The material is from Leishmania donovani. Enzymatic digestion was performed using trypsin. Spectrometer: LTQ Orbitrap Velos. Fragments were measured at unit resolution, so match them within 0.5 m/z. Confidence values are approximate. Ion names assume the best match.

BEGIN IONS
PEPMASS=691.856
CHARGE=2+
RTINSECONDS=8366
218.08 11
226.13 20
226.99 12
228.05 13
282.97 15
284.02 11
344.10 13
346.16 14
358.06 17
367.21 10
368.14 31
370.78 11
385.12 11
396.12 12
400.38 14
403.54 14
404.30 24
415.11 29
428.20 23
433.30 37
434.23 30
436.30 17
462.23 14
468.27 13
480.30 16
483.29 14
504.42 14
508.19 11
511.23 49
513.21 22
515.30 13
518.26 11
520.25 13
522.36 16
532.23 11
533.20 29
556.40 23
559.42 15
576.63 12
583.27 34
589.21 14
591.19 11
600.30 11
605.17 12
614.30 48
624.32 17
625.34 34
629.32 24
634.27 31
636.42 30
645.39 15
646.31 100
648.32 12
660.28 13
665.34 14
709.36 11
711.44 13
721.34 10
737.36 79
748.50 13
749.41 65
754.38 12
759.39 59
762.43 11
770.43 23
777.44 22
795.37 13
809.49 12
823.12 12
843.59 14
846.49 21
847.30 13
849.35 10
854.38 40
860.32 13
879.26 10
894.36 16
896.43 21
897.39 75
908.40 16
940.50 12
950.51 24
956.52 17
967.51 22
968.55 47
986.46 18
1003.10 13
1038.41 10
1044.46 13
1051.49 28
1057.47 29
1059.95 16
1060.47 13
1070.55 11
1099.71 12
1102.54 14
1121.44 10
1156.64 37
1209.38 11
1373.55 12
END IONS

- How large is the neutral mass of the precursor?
  From (m/z − 1.00728) × 2 we get 1381.697 Da.

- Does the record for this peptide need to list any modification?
  Yes, specifically cyclisation to pyroglutamate on the N-terminus.

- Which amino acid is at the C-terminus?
  Arginine, i.e. R.

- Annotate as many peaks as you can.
  646.31 is y5, 737.36 is b7, 759.39 is y6, 511.23 is b5, 433.30 is y3, 636.42 is y11 2+, 950.51 is b9, 629.32 is y5-NH3, 624.32 is b6, 282.97 is b3, 483.29 is a5, 396.12 is b4, 532.23 is y4

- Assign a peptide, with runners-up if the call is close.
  {"(pyro)-QGNIDLINVEER": "99%"}